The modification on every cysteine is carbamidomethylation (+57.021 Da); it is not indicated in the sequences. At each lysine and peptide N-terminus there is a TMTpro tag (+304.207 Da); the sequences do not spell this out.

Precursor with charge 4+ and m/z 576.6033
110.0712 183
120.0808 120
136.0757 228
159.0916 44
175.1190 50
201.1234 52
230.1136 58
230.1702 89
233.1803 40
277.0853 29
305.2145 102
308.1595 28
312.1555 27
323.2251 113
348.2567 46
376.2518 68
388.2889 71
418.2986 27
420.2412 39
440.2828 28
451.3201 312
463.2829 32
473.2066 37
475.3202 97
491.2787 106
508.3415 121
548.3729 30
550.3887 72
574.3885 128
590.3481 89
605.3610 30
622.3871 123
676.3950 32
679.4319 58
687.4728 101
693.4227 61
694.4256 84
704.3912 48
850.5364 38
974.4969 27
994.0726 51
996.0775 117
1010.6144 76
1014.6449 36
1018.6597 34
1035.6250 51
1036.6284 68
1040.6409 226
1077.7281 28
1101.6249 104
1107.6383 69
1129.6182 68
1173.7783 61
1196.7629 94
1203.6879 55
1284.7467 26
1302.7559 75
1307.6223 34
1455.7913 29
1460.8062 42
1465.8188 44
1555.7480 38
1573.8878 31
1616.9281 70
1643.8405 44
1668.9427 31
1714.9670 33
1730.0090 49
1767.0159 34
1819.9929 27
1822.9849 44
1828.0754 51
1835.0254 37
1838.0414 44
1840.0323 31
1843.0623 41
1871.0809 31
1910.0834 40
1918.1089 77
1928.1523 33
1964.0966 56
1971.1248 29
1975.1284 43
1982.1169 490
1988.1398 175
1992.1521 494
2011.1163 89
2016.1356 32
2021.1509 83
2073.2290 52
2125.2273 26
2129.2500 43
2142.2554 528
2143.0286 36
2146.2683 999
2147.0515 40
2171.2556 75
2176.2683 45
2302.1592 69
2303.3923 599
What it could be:
  AVVIYQEPPPKK and a sodium ion in place of a proton (+21.982 Da), position not fixed by the fragments (low, 40%)
What each peak is: 2303.39 [precursor], 451.32 [y1], 136.08 [Imm-Y], 574.39 [b3], 1101.62 [a7], 305.21 [intact tag], 687.47 [b4], 475.32 [b2], 1616.93 [y8], 376.25 [b1], 1129.62 [b7], 1730.01 [y9], 348.26 [a1], 850.54 [b5], 1928.15 [y11], 1077.73 [y4]

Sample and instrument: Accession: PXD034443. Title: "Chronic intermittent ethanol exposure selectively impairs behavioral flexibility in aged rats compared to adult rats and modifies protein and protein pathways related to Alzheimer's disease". Material from Rattus norvegicus was analysed. Conditions of this sample: material: hippocampus; time: young adult (8 weeks old at start); tmt mix: ethanol gavage and water gavage rats; fraction: 14. Proteolysis was carried out with trypsin. Instrument | Q Exactive HF.